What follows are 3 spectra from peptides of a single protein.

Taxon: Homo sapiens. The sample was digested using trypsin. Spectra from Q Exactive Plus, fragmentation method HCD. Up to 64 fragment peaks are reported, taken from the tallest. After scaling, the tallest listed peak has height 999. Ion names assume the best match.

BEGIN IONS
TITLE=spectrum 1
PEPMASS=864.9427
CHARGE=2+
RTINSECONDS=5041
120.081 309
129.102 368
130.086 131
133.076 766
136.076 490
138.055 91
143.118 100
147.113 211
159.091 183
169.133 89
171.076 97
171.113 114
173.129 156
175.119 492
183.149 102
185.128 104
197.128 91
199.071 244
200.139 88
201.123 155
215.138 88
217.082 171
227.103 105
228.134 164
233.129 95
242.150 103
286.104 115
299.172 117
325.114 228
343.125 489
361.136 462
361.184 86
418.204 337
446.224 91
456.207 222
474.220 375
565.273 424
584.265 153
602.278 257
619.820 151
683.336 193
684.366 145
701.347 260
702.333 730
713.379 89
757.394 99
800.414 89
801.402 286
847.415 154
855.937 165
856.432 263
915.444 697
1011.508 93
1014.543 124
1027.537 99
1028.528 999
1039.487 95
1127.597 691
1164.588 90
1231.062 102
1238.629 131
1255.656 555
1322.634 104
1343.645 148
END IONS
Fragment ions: [(175.119, "y1 +R"), (361.184, "y3 +GE"), (418.204, "y4 +G"), (565.273, "y5 +F"), (702.333, "y6 +H"), (801.402, "y7 +V"), (915.444, "y8 +N"), (1028.528, "y9 +L"), (1127.597, "y10 +V"), (1255.656, "y11 +Q"), (713.379, "y13++ +GL"), (800.414, "y15++ +SS"), (217.082, "b2 +[Acetyl]-SS"), (361.136, "b4 +SG"), (474.220, "b5 +L"), (602.278, "b6 +Q"), (701.347, "b7 +V"), (1027.537, "b10 +LNV"), (1011.508, "y9-NH3"), (1238.629, "y11-NH3"), (619.820, "y11-NH3++"), (199.071, "b2-H2O"), (286.104, "b3-H2O"), (343.125, "b4-H2O"), (456.207, "b5-H2O"), (584.265, "b6-H2O"), (683.336, "b7-H2O"), (446.224, "a5"), (855.937, "p-H2O++"), (856.432, "p-NH3++"), (143.118, "internal GL-CO"), (171.113, "internal GL"), (200.139, "internal QV-CO"), (228.134, "internal QV"), (242.150, "internal LQ"), (299.172, "internal GLQ"), (120.081, "imm. F")]
Top hit: [Acetyl]-SSSGLQVLNVHFGGER - 90%

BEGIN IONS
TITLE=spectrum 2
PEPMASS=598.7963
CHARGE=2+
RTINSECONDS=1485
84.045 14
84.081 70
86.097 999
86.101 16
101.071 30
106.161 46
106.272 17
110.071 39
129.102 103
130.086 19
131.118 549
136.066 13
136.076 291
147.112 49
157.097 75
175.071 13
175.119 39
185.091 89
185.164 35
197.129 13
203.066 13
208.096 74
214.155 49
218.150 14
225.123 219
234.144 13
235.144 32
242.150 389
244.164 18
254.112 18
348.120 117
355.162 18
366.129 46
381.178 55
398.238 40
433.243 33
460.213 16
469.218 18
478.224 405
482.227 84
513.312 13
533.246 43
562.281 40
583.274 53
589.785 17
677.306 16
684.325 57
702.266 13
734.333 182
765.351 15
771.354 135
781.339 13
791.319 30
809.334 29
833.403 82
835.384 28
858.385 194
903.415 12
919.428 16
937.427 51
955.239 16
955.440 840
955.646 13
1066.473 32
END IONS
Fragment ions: [(147.112, "y1 +K"), (218.150, "y2 +A"), (381.178, "y3 +M[Dioxidation]"), (482.227, "y4 +T"), (583.274, "y5 +T"), (684.325, "y6 +T"), (771.354, "y7 +S"), (858.385, "y8 +S"), (955.440, "y9 +P"), (478.224, "y9++"), (242.150, "b2 +LQ"), (129.102, "y1-H2O"), (130.086, "y1-NH3"), (937.427, "y9-H2O"), (469.218, "y9-H2O++"), (1066.473, "y10-NH3"), (533.246, "y10-H2O++"), (225.123, "b2-NH3"), (214.155, "a2"), (589.785, "p-H2O++"), (157.097, "internal PS-CO"), (175.071, "internal SS"), (185.091, "internal PS"), (84.045, "imm. Q-NH3"), (84.081, "imm. K-NH3"), (86.097, "imm. L/I"), (101.071, "imm. Q")]
Top hit: LQPSSTTTM[Dioxidation]AK - 90%

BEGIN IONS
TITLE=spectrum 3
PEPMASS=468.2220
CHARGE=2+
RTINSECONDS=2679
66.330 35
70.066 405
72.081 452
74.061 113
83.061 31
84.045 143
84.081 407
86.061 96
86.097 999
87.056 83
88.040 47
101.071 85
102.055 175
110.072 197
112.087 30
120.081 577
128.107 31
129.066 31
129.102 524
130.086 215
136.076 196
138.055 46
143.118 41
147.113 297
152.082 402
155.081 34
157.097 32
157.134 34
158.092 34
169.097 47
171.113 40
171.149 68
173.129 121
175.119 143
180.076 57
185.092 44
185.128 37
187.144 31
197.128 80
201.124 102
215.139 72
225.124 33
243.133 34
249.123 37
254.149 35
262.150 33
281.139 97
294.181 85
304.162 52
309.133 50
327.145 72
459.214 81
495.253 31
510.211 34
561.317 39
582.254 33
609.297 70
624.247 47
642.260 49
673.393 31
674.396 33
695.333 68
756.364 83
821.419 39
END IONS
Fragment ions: [(147.113, "y1 +K"), (294.181, "y2 +F"), (495.253, "y4 +SN"), (609.297, "y5 +N"), (756.364, "y6 +F"), (180.076, "b1 +[Acetyl]-H"), (327.145, "b2 +F"), (642.260, "b5 +NSN"), (129.102, "y1-H2O"), (130.086, "y1-NH3"), (309.133, "b2-H2O"), (510.211, "b4-H2O"), (624.247, "b5-H2O"), (152.082, "a1"), (459.214, "p-H2O++"), (84.081, "imm. K-NH3"), (87.056, "imm. N"), (110.072, "imm. H"), (120.081, "imm. F")]
Top hit: [Acetyl]-HFNSNFK - 90%

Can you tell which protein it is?
Diamine oxidase [copper-containing] (AOC1, P19801).

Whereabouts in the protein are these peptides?
LQPSSTTTMAK (56-66), SSSGLQVLNVHFGGER (330-345), HFNSNFK (430-436).

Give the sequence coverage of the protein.
Of 751 residues, they cover 34 (5%).